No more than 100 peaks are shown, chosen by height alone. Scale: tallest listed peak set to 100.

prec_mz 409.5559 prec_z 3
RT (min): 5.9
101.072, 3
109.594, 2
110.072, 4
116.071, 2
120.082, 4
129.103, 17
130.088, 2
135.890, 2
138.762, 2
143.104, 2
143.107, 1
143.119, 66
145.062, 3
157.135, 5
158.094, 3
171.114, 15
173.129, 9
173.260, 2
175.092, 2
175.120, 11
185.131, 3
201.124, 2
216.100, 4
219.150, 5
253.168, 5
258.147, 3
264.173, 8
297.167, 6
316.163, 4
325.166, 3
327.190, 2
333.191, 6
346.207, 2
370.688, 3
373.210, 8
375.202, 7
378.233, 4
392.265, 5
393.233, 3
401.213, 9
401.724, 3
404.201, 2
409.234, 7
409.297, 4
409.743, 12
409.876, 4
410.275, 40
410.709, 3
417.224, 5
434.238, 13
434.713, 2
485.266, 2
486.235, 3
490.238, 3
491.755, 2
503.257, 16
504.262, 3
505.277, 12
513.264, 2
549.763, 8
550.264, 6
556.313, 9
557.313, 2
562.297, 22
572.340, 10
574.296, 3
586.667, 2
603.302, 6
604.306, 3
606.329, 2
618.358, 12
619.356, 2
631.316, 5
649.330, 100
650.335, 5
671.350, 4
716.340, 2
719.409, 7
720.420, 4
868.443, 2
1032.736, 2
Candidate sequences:
1. ALKQDPAQAER - 0.90
Modifications: none
Monoisotopic mass: 1225.6415 Da
Error: +3.6 ppm
Matched intensity: 13%
Bond coverage: 6 of 10
Protein match: Mycofactocin maturase MftC (DEACI_2419, A0A8S0WYZ7)
Location: 269-279
Neutral mass: 1225.646 Da
Order not shown by the fragments: A1-L2, K3-D5, A9-E10
Ion assignments:
  101.07 immonium Q
  157.14 a2+
  158.09 y1-NH3+
  175.12 y1+
  185.13 b2+
  327.19 b6++
  375.20 y3+
  486.24 y4-NH3+
  503.26 y4+
  504.26 y4+ isotope
  513.26 y9-NH3++
  556.31 b5+
  557.31 b5+ isotope
  574.30 y5+
  671.35 y6+

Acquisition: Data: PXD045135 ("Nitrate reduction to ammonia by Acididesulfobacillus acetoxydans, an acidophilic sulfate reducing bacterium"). The material is from Acididesulfobacillus acetoxydans. Sample details: strain: DSM 29876; material: cells; medium: anoxic basal medium with glycerol and yeast extract; time: mid-exponential phase; treatment: sulfate as electron acceptor (20 mM sulfate). enzyme=trypsin. The mass spectrometer used was Orbitrap Exploris 480, with HCD as the fragmentation method.